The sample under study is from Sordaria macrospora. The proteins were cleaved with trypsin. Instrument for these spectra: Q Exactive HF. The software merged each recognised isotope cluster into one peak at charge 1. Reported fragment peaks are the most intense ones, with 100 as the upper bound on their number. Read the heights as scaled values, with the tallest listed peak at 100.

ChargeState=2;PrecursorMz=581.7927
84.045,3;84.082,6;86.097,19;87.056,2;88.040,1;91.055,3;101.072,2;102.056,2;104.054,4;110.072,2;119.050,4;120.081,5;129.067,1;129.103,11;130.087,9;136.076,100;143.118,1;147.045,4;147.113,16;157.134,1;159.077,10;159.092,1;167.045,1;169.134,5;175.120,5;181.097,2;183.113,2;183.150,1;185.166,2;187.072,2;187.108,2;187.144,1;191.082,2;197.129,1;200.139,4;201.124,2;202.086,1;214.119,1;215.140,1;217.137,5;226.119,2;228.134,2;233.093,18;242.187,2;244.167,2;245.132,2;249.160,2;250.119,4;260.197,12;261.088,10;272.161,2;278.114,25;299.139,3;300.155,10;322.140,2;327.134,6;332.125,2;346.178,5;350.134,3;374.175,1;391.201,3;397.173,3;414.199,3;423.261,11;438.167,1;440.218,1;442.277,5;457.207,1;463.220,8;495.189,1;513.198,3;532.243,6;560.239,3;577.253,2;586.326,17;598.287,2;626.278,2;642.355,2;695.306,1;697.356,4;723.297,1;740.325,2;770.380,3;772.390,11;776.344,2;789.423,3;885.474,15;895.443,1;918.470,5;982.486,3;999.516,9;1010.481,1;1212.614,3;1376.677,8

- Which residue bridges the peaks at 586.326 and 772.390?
  It works out to 186.064, which fits glutamate (E) with carbamidomethylation (residue mass 186.064).

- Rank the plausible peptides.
  YNLE[Carbamidomethyl]YYLK
Chance of being right: 90%
Close rivals: none in contention

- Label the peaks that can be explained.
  [(136.076, "immonium Y"), (278.114, "b2"), (86.097, "immonium L/I"), (586.326, "y4"), (147.113, "y1"), (885.474, "y6"), (260.197, "y2"), (129.103, "y1-H2O"), (772.390, "y5"), (423.261, "y3"), (261.088, "b2-NH3"), (300.155, "internal LE[Carbamidomethyl]"), (999.516, "y7"), (130.087, "y1-NH3"), (463.220, "internal LE[Carbamidomethyl]Y"), (84.082, "immonium K-NH3"), (327.134, "internal YY"), (250.119, "a2"), (200.139, "internal NL-CO"), (350.134, "internal E[Carbamidomethyl]Y"), (560.239, "b4-NH3"), (299.139, "internal YY-CO"), (414.199, "internal NLE[Carbamidomethyl]"), (982.486, "y7-NH3"), (513.198, "internal E[Carbamidomethyl]YY"), (391.201, "b3"), (228.134, "internal NL"), (322.140, "internal E[Carbamidomethyl]Y-CO"), (272.161, "internal LE[Carbamidomethyl]-CO"), (242.187, "y2-H2O"), (332.125, "internal E[Carbamidomethyl]Y-H2O"), (740.325, "b5"), (87.056, "immonium N"), (723.297, "b5-NH3"), (440.218, "internal YYL"), (374.175, "b3-NH3"), (495.189, "internal E[Carbamidomethyl]YY-H2O")]

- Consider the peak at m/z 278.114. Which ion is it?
  Peak m/z 278.114 -> b2: the first 2 residues (YN), charge 1+.

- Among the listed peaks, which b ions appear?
  b2, b3 and b5.